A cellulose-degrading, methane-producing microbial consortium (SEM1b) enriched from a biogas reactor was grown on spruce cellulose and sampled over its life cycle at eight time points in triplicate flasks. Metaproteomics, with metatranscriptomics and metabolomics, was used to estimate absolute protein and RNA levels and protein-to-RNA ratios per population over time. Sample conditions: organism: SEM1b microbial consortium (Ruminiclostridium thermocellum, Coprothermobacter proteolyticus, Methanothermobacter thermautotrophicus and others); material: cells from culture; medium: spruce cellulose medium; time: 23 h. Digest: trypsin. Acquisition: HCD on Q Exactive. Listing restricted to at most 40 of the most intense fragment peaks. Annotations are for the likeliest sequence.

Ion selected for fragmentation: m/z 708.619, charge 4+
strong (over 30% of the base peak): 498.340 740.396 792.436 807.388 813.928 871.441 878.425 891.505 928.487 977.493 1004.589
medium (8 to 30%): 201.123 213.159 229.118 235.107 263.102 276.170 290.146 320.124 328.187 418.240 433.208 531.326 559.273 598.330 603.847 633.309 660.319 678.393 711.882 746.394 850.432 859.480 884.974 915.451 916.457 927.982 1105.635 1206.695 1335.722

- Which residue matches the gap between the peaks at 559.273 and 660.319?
  Measured gap 101.046 versus residue mass 101.048: a match to threonine (T).

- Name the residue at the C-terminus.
  Residue: arginine (R).

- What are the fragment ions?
  201.12 [int(VE-CO)]; 213.16 [int(VL)]; 229.12 [int(VE)]; 235.11 [int(DF-CO)]; 263.10 [int(DF)]; 290.15 [y2]; 320.12 [int(DFG)]; 328.19 [int(VLD)]; 418.24 [y3]; 433.21 [int(LDFG)]; 531.33 [y4]; 559.27 [b5]; 603.85 [y10++]; 660.32 [b6]; 678.39 [y5]; 711.88 [y12++]; 740.40 [y13++]; 792.44 [y6]; 807.39 [b7]; 813.93 [y14++]; 850.43 [a8]; 871.44 [y15++]; 878.43 [b8]; 891.51 [y7]; 927.98 [y16++]; 928.49 [y16++ isotope]; 977.49 [b9]; 1004.59 [y8]; 1105.64 [y9]; 1335.72 [y11]

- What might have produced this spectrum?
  {"KVESDTFAVLDFGSETTIVNFLKDR": "99%"}

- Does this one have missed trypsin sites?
  2 missed, following K1 and K23.